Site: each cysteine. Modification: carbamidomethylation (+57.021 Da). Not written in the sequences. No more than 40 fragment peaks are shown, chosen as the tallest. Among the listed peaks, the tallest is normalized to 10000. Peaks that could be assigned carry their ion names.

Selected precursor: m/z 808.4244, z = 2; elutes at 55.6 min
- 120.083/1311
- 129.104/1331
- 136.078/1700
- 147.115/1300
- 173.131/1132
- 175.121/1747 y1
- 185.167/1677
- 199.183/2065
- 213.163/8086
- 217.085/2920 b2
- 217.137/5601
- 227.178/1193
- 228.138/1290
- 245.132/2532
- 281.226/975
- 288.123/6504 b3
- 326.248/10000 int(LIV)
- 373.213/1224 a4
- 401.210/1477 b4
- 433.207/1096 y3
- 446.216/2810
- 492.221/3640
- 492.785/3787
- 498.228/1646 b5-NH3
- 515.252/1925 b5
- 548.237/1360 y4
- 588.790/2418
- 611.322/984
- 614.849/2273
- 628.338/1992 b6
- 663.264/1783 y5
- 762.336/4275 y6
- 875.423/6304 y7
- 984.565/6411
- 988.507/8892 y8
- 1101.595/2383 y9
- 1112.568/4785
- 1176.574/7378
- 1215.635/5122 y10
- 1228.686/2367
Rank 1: TDAINILIVDDEER, firm
Mods: none
Molecular formula: C68H114N18O27
Mass error: +14.9 ppm
Share of listed intensity explained: 47%
Backbone bonds with an ion: 11 of 13
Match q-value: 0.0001
From protein: Response regulator transcription factor (RAK27_17465, A0AAW9JV89)
Protein positions: 3-16
Taxon: Carnobacterium maltaromaticum
Precursor neutral mass: 1614.834 Da

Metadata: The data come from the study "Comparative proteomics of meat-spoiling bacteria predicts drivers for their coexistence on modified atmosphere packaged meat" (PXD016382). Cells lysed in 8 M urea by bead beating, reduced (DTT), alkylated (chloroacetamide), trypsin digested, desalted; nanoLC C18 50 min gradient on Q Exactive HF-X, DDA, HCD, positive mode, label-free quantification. Protease: trypsin. Tandem mass spectra were obtained on Q Exactive HF-X by means of HCD fragmentation.